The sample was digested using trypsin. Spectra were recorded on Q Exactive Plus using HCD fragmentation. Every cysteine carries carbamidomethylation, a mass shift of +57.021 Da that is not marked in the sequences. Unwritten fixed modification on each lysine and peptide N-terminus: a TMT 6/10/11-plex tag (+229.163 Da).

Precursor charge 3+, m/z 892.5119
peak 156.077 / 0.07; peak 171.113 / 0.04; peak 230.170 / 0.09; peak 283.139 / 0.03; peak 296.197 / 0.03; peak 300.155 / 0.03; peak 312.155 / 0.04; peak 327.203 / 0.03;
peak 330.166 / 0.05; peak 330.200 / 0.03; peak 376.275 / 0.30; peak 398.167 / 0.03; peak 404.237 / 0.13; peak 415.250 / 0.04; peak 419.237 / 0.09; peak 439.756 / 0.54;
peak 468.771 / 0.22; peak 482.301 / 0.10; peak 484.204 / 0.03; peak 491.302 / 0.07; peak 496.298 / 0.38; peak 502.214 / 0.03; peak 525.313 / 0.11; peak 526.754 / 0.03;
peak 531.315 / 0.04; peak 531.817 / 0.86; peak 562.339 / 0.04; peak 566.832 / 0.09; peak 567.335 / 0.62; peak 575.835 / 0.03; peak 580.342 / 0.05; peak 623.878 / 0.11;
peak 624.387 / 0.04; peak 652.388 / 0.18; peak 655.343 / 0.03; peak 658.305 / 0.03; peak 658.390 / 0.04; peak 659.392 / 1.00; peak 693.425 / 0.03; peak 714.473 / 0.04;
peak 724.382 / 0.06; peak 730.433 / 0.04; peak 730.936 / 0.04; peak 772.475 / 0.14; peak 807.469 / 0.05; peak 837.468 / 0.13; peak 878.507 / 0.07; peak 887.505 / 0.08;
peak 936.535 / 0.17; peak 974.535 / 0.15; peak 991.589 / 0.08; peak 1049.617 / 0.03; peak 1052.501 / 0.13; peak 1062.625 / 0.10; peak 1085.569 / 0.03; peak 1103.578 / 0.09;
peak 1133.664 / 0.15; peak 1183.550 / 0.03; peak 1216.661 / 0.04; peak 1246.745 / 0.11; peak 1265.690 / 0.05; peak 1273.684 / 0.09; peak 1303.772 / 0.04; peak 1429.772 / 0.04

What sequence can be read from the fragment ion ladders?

Precursor (3+) at m/z 892.5119: neutral mass 2674.514 Da.

Take water plus a proton (19.018) as the start and read the y series from the C-terminus:
y1 376.275: +357.257 = K(+229.16)
y2 491.302: +115.027 = D
y3 562.339: +71.037 = A
y4 659.392: +97.053 = P
y5 772.475: +113.083 = L/I
y6 887.505: +115.030 = D
y7 974.535: +87.030 = S
y8 1103.578: +129.043 = E
y9 1216.661: +113.083 = L/I
y10 1273.684: +57.023 = G
y? 1429.772: +156.088 = a gap (could be R, or G + V, in either order)
Taking the last y ion from MH+ leaves 1245.75 = a gap, not read here

b series, read from the N-terminus, beginning at a proton (1.007):
b? 580.342: +579.335 = a gap, not read here
b? 693.425: +113.083 = L/I
b? 807.469: +114.044 = N
b? 878.507: +71.038 = A
b? 991.589: +113.082 = L/I
b? 1062.625: +71.036 = A
b? 1133.664: +71.039 = A
b? 1246.745: +113.081 = L/I
b? 1303.772: +57.027 = G

From b 1303.772, y 1273.684 and the neutral mass: 99.07 = V

Together the steps give [579.335 Da]LNALAALGVGLESDLPADK, with each open stretch written as its mass. Mass does not tell L from I, so L stands for either.

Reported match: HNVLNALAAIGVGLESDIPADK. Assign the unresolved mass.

579.335 Da is [+229.1629]-HNV, whose residues add up to 579.333.
Calculated mass 2674.506 Da; observed 2674.514 Da.

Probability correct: 0.99
Fragment matches:
mz,ion
171.11,IG internal
230.17,intact tag
300.16,GLE internal
312.16,LES-H2O internal
327.20,NVL internal
330.17,LES internal
330.20,y4 2+
376.28,y1
404.24,b5 2+
439.76,b6 2+
491.30,y2
496.30,b7 2+
531.82,b8 2+
562.34,y3
567.34,b9 2+
580.34,b3
623.88,b10 2+
652.39,b11 2+
659.39,y4
693.43,b4
730.43,b13 2+
730.94,b13 2+ isotope
772.48,y5
807.47,b5
878.51,b6
887.51,y6
974.54,y7
991.59,b7
1062.63,b8
1085.57,y8-H2O
1103.58,y8
1133.66,b9
1216.66,y9
1246.75,b10
1273.68,y10
1303.77,b11
1429.77,y12